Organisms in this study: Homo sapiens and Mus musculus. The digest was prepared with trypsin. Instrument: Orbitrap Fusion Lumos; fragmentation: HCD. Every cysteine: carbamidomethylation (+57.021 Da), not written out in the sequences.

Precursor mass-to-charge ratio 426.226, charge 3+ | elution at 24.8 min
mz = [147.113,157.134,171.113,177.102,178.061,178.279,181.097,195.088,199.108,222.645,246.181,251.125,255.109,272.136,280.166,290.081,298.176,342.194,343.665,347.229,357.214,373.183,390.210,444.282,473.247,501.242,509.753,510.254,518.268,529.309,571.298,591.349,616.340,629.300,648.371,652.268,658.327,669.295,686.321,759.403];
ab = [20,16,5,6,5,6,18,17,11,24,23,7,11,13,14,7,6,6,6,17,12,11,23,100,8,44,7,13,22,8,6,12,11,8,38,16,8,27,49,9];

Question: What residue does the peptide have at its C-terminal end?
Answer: Lysine (K)

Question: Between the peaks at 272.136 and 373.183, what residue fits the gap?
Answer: The difference is 101.047, which corresponds to threonine (T), residue mass 101.048.

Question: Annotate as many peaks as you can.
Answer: 147.113 -> y1 +K | 246.181 -> y2 +V | 347.229 -> y3 +T | 444.282 -> y4 +P | 222.645 -> y4 2+ | 591.349 -> y5 +F | 648.371 -> y6 +G | 272.136 -> b2 +DR | 373.183 -> b3 +T | 501.242 -> b4 +Q | 251.125 -> b4 2+ | 629.300 -> b5 +Q | 686.321 -> b6 +G | 343.665 -> b6 2+ | 759.403 -> y7-NH3 | 255.109 -> b2-NH3 | 669.295 -> b6-NH3 | 473.247 -> a4 | 658.327 -> a6 | 171.113 -> int. PT-CO | 181.097 -> int. PT-H2O | 199.108 -> int. PT | 280.166 -> int. PTV-H2O | 298.176 -> int. PTV

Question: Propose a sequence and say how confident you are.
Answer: DRTQQGFPTVK
Estimated confidence: almost certain, 99%

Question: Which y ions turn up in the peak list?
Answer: y1, y2, y3, y4, y5 and y6.

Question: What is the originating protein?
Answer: Nuclear factor of activated T-cells 5 (NFAT5, O94916, Homo sapiens), residues 307 to 317 (not unique: other genes encoding it, 1).

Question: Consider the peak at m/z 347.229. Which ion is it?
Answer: mz=347.229; ion=y3; description=the last 3 residues (TVK), charge 1+